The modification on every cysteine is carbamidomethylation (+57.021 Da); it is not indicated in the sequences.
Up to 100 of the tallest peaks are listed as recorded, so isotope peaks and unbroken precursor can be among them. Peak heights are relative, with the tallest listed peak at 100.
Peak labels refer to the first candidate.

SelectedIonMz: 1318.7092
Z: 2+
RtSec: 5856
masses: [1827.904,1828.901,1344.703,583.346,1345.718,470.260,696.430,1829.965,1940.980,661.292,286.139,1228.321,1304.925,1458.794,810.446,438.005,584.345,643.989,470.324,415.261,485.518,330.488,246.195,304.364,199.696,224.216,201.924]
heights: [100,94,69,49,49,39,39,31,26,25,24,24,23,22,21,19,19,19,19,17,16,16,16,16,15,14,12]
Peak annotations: 286.139 [int LGD], 470.260 [b5], 583.346 [b6], 584.345 [b6 M+1], 661.292 [y5], 696.430 [b7], 1344.703 [y12], 1345.718 [y12 M+1], 1827.904 [y17], 1828.901 [y17 M+1], 1940.980 [y18]
Candidate peptides:
  AILGDIIIPDGVDPAFLAALPEEMR	0.90
Molecular formula: C120H194N28O36S
Precursor error: +4.1 ppm
Share of listed intensity explained: 64%
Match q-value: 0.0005
Neutral mass: 2635.404 Da
Stretches of unproven order: A1-D5, P9-D13, P14-L20, P21-R25

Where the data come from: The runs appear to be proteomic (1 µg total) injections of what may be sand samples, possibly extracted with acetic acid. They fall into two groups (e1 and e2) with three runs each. Protease used: trypsin. Frag. method: HCD.